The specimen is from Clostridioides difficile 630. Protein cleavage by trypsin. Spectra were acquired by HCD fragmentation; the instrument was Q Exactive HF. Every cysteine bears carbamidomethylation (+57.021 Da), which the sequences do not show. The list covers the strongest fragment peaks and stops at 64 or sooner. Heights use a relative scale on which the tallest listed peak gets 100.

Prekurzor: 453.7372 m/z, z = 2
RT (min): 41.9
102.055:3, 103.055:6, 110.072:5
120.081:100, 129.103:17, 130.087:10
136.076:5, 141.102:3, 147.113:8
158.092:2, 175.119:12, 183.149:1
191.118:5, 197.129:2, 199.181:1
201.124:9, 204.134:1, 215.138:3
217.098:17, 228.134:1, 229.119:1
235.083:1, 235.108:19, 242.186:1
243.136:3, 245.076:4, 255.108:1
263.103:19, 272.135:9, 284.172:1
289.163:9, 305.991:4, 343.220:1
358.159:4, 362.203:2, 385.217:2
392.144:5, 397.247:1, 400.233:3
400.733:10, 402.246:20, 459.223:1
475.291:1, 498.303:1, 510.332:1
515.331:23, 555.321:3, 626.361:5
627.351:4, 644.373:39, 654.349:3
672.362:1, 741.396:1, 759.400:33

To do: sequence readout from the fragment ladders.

Precursor: m/z 453.7372; charge: 2+; neutral mass: 905.460 Da.

From the C-terminus, the y series, with water plus one proton (19.018) as its origin:
y1 175.119: +156.101 = R
y2 289.163: +114.044 = N
y3 402.246: +113.083 = L/I
y4 515.331: +113.085 = L/I
y5 644.373: +129.042 = E
y6 759.400: +115.027 = D
Delta (MH+ - last y): 147.07 = F

The b-ion series, read from the N-terminus, with a start of 1.007 (one proton):
b2 263.103: +262.096 = a gap (could be D + F, or M + M, in either order)
b3 392.144: +129.041 = E

The peptide FDELINR is the match, with a theoretical mass of 905.461 Da. Telling L from I takes more than these masses.

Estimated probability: 99%
Ion assignments:
mz,ion
120.081,imm F
644.373,y5+
759.400,y6+
515.331,y4+
402.246,y3+
263.103,b2+
235.108,a2+
175.119,y1+
289.163,y2+
272.135,y2-NH3+
626.361,y5-H2O+
392.144,b3+
245.076,DE internal
358.159,DEL internal
627.351,y5-NH3+
102.055,imm E
215.138,EL-CO internal
243.136,EL internal
385.217,y3-NH3+
158.092,y1-NH3+
228.134,IN internal
741.396,y6-H2O+
498.303,y4-NH3+